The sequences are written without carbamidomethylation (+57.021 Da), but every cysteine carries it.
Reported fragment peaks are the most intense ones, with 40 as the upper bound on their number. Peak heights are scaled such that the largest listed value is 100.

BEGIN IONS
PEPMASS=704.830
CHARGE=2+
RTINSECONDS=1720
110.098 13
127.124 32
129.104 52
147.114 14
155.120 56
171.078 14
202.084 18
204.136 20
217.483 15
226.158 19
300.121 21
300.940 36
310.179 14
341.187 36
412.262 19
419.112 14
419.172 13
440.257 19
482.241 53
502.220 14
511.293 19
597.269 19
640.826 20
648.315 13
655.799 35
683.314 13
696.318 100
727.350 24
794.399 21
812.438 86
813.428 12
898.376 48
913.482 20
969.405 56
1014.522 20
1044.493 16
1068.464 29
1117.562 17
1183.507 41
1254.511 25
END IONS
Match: (+26)-KADVAGEDDYSGR
Confidence: 0.50
Runners-up: none of these (confidence 0.50)
Fragment annotation: 482.24 -> y4 | 597.27 -> y5 | 898.38 -> y8 | 969.41 -> y9 | 1068.46 -> y10 | 1183.51 -> y11 | 155.12 -> b1 | 226.16 -> b2 | 341.19 -> b3 | 440.26 -> b4 | 511.29 -> b5 | 127.12 -> a1 | 412.26 -> a4 | 696.32 -> p-NH3²⁺

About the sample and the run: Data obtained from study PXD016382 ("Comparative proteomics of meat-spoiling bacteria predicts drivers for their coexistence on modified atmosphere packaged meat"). Experimental condition: material: bacterial cells; medium: meat simulation medium; time: exponential growth phase. Digested with trypsin. Fragmentation by HCD; spectra measured on Q Exactive HF-X.